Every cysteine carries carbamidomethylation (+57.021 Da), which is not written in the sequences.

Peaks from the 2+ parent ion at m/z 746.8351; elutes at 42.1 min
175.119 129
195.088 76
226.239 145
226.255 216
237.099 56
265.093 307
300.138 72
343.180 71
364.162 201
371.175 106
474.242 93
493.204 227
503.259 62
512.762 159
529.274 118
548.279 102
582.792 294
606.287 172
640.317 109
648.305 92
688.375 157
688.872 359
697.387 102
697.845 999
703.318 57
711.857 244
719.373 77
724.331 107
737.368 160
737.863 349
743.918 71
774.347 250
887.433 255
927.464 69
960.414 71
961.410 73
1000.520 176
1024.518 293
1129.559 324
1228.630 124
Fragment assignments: y1+ +R = 175.12 | y5+ = 503.26 | y6+ +H = 640.32 | y9+ +SSI = 927.46 | y10+ +P = 1024.52 | y10++ = 512.76 | y11++ +A = 548.28 | y12-H3PO4++ = 582.79 | y13-H3PO4++ = 648.31 | b3-H3PO4+ = 300.14 | b4-H3PO4+ = 371.18 | parent-H3PO4++ = 697.85
Match: VMS(ph)APSSIHGAAER - 0.99
Modifications: phosphorylation on S3; Monoisotopic mass: 1491.6541 Da; Precursor mass error: +1.0 ppm; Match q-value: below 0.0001; Order taken from the database: V1-S3, S6-I8, G10-E13

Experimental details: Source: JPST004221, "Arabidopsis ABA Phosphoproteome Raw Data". The sample derives from Arabidopsis thaliana. Conditions of this sample: strain: Col-0; genotype: wild type; material: root; treatment: abscisic acid (ABA); dose: 50 µM; time: 0 min; extract: phosphopeptide enrichment (HAMMOC). Digestion: trypsin. The fragmentation method was HCD, and the measurements were made on Q Exactive.